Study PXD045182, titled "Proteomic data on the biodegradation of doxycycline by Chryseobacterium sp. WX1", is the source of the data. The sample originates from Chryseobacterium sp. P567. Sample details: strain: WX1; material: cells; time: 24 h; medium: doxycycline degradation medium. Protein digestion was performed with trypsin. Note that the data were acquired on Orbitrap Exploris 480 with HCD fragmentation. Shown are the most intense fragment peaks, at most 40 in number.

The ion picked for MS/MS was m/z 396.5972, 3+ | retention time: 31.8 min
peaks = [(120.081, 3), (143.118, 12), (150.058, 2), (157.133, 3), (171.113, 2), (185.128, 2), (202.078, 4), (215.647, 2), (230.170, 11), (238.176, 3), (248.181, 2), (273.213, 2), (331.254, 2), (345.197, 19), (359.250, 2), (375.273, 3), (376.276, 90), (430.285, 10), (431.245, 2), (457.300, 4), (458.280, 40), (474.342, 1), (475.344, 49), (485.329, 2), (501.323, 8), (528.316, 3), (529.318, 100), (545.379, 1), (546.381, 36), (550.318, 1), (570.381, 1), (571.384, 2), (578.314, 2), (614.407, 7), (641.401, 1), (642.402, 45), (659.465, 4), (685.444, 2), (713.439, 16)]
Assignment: [TMT6plex]-DIALAVK[TMT6plex]
Estimated confidence: very likely, 90%
Lower-ranked matches: [TMT6plex]-DIAIAVK[TMT6plex] [long shot, 10%]
Modified residues: a TMT 6/10/11-plex tag on the N-terminus and a TMT 6/10/11-plex tag on K7
Formula: C49[13C]8H100N10[15N]2O14
Theoretical neutral mass: 1186.7691 Da
Backbone bonds with an ion: 6 of 6
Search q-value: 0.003
Fragment annotation, taking the likeliest candidate: {"internal-AV-CO": 143.118, "internal-IA-CO": 157.133, "internal-AV": 171.113, "internal-IA": 185.128, "tag ion": 230.170, "y2^2": 238.176, "b1": 345.197, "y1-NH3": 359.250, "y1": 376.276, "a2": 430.285, "b2": 458.280, "y2": 475.344, "a3": 501.323, "b3": 529.318, "y3": 546.381, "a4": 614.407, "b4": 642.402, "y4": 659.465, "a5": 685.444, "b5": 713.439}